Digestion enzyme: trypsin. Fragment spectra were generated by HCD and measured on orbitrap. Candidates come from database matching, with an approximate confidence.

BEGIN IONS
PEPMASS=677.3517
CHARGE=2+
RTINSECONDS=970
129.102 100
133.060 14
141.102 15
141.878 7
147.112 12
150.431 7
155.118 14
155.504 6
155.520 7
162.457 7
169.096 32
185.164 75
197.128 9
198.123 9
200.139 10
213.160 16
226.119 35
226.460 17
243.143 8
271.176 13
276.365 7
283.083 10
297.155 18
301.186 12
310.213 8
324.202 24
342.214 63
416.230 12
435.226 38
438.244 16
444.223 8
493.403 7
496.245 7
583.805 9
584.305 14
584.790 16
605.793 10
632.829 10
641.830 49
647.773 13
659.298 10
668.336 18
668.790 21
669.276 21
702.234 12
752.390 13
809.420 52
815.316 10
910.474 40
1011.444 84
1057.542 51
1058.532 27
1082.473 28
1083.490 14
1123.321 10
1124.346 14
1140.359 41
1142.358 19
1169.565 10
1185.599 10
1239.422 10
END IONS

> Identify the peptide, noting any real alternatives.
1) APQFTGGGTVHGPK [0.99]

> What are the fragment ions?
129.102: y1-H2O
809.420: y9
1057.542: y11
641.830: y13(2+)
910.474: y10
169.096: b2
668.336: precursor-H2O(2+)
297.155: b3
438.244: y4
584.790: y12-NH3(2+)
141.102: a2
584.305: y12-H2O(2+)
416.230: a4
147.112: y1
301.186: y3
1185.599: y12
632.829: y13-H2O(2+)
444.223: b4

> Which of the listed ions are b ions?
b2, b3 and b4.